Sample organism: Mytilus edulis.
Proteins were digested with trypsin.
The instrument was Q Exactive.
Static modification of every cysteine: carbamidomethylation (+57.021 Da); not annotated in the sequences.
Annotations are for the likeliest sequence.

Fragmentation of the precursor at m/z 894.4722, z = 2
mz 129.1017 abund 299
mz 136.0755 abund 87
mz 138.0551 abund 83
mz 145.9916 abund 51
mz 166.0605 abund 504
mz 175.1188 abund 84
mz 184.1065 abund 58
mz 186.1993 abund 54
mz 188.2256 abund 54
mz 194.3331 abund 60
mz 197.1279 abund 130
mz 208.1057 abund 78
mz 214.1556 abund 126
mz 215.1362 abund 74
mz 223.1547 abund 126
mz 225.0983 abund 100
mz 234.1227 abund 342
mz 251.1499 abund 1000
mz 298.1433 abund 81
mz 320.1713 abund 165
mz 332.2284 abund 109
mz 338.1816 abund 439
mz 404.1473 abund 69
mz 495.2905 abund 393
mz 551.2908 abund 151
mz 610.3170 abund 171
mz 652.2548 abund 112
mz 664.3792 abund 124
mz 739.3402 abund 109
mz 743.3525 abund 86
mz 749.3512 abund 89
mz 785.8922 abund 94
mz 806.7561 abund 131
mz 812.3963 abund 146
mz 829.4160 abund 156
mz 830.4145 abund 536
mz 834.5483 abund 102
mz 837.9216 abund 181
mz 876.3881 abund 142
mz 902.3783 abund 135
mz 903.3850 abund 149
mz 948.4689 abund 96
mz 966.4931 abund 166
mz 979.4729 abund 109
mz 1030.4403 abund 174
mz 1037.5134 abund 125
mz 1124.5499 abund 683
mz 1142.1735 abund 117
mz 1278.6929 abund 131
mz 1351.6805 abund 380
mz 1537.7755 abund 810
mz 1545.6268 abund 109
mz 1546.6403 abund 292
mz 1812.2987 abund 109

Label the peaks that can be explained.
y3 +GKK 332.2284 | y4 +Y 495.2905 | y5 +D 610.3170 | y9 966.4931 | y10 +A 1037.5134 | y11 +S 1124.5499 | y13 +NI 1351.6805 | y15 +SV 1537.7755 | y16^2 +H 837.9216 | b2 +IH 251.1499 | b3 +S 338.1816 | b5 +VN 551.2908 | b6 +I 664.3792 | y1-H2O 129.1017 | y9-H2O 948.4689 | y16-NH3^2 829.4160 | b3-H2O 320.1713 | b16-H2O^2 812.3963 | a2 223.1547 | internal HS 225.0983 | imm. Y 136.0755

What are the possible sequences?
1. IHSVNISAAGLDDYGKK [99%]

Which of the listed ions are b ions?
b2, b3, b5 and b6.